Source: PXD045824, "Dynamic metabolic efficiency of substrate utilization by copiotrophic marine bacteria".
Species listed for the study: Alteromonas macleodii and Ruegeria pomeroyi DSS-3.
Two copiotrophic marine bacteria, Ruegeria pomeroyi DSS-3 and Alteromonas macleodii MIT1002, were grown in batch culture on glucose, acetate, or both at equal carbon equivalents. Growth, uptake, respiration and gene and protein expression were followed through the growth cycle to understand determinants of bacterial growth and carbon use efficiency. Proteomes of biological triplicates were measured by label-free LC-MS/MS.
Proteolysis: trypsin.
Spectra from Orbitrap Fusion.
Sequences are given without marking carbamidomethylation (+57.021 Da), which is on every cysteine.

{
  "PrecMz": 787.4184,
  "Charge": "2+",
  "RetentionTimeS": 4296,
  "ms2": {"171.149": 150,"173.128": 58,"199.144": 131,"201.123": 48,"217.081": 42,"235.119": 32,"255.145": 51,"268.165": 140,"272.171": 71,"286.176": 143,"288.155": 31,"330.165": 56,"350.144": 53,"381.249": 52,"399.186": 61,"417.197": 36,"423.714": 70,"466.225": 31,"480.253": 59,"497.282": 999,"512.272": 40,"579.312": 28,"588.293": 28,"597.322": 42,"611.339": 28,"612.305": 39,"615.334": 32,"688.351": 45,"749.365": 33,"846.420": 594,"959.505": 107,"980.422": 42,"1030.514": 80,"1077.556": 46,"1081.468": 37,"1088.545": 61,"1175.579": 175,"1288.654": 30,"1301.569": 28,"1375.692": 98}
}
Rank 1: VVSISELPHDPQPR, confident
Chemical formula: C69H112N20O22
Matched intensity: 90%
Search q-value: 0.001
Organism: Ruegeria pomeroyi
Observed mass: 1572.822 Da
Residues whose order the peaks leave open: P11-Q12, P13-R14
Marked peaks:
171.149  a2
173.128  internal-SI-CO
199.144  b2
201.123  internal-SI
217.081  internal-SE
235.119  internal-PH
255.145  y2-NH3
268.165  b3-H2O
272.171  y2
286.176  b3
288.155  internal-SIS
330.165  internal-ISE
350.144  internal-PHD
381.249  b4-H2O
417.197  internal-SISE
423.714  y7^2
480.253  y8^2
497.282  y4
588.293  y10^2
597.322  b6-H2O
612.305  y5
615.334  b6
688.351  y12^2
749.365  y6
846.420  y7
959.505  y8
1077.556  b10
1088.545  y9
1175.579  y10
1288.654  y11
1375.692  y12